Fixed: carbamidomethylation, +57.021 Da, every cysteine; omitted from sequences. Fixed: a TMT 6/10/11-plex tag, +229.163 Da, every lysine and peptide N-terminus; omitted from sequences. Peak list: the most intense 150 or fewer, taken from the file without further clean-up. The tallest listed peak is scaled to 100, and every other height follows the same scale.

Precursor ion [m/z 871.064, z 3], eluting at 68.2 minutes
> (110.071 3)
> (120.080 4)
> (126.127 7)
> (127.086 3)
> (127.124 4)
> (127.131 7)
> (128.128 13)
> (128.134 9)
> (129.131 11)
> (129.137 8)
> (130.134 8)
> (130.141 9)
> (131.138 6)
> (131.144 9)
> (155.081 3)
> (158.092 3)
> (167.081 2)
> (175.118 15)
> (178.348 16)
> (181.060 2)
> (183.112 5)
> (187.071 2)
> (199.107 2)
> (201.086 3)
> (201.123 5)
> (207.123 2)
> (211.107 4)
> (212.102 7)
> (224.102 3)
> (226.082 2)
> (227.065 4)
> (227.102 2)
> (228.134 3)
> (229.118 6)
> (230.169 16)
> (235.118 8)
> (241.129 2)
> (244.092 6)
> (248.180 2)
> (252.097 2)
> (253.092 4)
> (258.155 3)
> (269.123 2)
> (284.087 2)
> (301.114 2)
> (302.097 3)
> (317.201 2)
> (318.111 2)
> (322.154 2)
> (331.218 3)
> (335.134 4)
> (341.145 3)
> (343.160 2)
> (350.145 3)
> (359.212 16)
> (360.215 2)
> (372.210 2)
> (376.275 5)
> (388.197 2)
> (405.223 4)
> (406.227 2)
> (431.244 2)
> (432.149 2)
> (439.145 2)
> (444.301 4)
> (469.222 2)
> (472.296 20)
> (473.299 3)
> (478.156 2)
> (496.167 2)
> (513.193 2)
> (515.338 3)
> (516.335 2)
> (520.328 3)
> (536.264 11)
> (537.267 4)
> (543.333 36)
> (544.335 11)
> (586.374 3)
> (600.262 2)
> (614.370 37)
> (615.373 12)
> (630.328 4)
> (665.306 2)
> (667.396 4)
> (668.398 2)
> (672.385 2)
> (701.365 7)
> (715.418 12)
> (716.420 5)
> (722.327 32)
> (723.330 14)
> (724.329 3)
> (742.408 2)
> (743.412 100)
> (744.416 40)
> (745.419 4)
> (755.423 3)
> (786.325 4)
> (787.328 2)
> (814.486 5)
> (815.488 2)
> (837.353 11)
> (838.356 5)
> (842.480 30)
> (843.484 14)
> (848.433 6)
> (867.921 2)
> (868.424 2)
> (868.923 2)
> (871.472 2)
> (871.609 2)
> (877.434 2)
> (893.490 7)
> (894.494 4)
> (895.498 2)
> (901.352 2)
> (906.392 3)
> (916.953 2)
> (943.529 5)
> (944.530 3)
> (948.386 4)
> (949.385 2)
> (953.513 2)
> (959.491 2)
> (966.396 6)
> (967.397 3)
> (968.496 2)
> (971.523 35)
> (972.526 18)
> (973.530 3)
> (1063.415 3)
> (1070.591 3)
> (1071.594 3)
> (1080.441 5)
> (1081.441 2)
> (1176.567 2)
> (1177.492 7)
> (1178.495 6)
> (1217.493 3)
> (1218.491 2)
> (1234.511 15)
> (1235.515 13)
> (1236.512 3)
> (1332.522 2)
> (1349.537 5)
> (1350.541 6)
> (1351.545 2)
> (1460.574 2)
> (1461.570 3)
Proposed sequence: ELAAEVEVQDGPNEDGEMFM[+15.9949]R (98%)
Modifications: oxidation on M20
Formula: C106[13C]4H172N27[15N]O41S2
Calculated monoisotopic mass: 2610.1781 Da
Explained intensity: 82%
Cleavages seen: 14 of 20
Protein match: Cytochrome c1, heme protein, mitochondrial (CYC1, P08574)
Position in protein: 147-167
Protein's organism: Homo sapiens
Observed mass: 2610.170 Da
Fragment annotation: y1 175.12, y2 322.15, y3 469.22, y4 600.26, y6 786.33, y7 901.35, b1 359.21, b2 472.30, b3 543.33, b4 614.37, b5 743.41, b6 842.48, b7 971.52, b8 1070.59, y1-NH3 158.09, y2-CH4SO 258.16, y3-CH4SO 405.22, y4-CH4SO 536.26, y5-CH4SO 665.31, y6-CH4SO 722.33, y7-CH4SO 837.35, y8-CH4SO 966.40, y9-CH4SO 1080.44, y10-CH4SO 1177.49, y11-CH4SO 1234.51, y12-CH4SO 1349.54, b7-H2O 953.51, a1 331.22, a2 444.30, a3 515.34, a4 586.37, a5 715.42, a6 814.49, a7 943.53, GP-CO internal 127.09, GP internal 155.08, GE internal 187.07, AE internal 201.09, EV-CO internal 201.12, EV-H2O internal 211.11, PN internal 212.10, VQ internal 228.13, EV internal 229.12, QD internal 244.09, GPN internal 269.12, EDG-H2O internal 284.09, QDG internal 301.11, EDG internal 302.10, GEM internal 318.11, PNE internal 341.15, VQD internal 343.16, PNEDG internal 513.19, F immonium 120.08, intact tag 230.17, tag reporter 126.13, tag reporter 127.12, tag reporter 127.13, tag reporter 128.13, tag reporter 128.13, tag reporter 129.13, tag reporter 129.14, tag reporter 130.13, tag reporter 130.14, tag reporter 131.14, tag reporter 131.14, b1 13C 360.22, y3-CH4SO 13C 406.23, b2 13C 473.30, y4-CH4SO 13C 537.27, b3 13C 544.34, b4 13C 615.37, a5 13C 716.42, y6-CH4SO 13C 723.33, y6-CH4SO 13C2 724.33, b5 13C 744.42, b5 13C2 745.42, y6 13C 787.33, a6 13C 815.49, y7-CH4SO 13C 838.36, b6 13C 843.48, a7 13C 944.53, y8-CH4SO 13C 967.40, b7 13C 972.53, b7 13C2 973.53, b8 13C 1071.59, y9-CH4SO 13C 1081.44, y10-CH4SO 13C 1178.50, y11-CH4SO 13C 1235.52, y11-CH4SO 13C2 1236.51, y12-CH4SO 13C 1350.54, y12-CH4SO 13C2 1351.55

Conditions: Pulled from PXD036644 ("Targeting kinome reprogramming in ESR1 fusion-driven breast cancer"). Species in the dataset: Homo sapiens and Mus musculus. Sample conditions: material: patient-derived xenograft tumor; clinical group: ER-positive breast cancer; fraction: 04. Protein digestion was performed with trypsin. The mass spectrometer used was LTQ Orbitrap, with HCD as the fragmentation method.